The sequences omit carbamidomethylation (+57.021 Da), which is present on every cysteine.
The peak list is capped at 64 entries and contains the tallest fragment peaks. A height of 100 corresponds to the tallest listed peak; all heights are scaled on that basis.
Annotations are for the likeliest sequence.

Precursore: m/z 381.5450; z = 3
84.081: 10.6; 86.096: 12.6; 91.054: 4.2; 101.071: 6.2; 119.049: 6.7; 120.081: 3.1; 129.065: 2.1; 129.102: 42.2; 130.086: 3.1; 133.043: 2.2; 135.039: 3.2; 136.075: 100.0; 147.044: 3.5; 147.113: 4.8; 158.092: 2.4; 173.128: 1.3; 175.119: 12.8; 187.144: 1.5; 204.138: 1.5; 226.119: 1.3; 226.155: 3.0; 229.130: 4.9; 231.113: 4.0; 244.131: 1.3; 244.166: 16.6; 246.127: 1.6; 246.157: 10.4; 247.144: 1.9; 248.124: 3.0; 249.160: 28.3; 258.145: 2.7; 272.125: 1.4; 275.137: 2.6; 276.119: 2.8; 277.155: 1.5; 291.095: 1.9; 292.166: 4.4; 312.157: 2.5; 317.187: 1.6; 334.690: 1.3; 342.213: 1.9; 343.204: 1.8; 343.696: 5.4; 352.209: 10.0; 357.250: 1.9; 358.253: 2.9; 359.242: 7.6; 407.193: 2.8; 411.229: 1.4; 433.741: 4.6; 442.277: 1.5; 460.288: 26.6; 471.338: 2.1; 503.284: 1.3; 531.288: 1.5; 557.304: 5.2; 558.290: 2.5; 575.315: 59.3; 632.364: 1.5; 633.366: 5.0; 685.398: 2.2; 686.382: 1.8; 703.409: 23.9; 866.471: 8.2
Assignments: K-NH3 immonium at 84.081 | L/I immonium at 86.096 | Y immonium at 136.075 | y1-NH3 at 158.092 | y1 at 175.119 | y2-NH3 at 229.130 | internal KD at 244.131 | y2 at 246.157 | a2 at 249.160 | b2 at 277.155 | internal YK at 292.166 | y3-NH3 at 342.213 | y6-H2O^2 at 343.204 | y6-NH3^2 at 343.696 | y6^2 at 352.209 | y3 at 359.242 | internal YKD at 407.193 | y7^2 at 433.741 | y4-H2O at 442.277 | y4 at 460.288 | y5-H2O at 557.304 | y5-NH3 at 558.290 | y5 at 575.315 | y6-H2O at 685.398 | y6-NH3 at 686.382 | y6 at 703.409 | y7 at 866.471
Ranked matches:
1. YIYKDTLAR: 99%
Formula: C53H83N13O15; Monoisotopic mass: 1141.6132 Da; Matched intensity: 70%; From protein: Protein hhl1 (KIW84_052824, A0A9D4WT78); Position in protein: 121-129; Observed mass: 1141.613 Da

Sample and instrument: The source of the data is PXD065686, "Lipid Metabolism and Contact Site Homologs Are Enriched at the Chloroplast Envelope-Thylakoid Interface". The material is from Lathyrus oleraceus. Protease: trypsin. Spectra were acquired on Orbitrap Eclipse.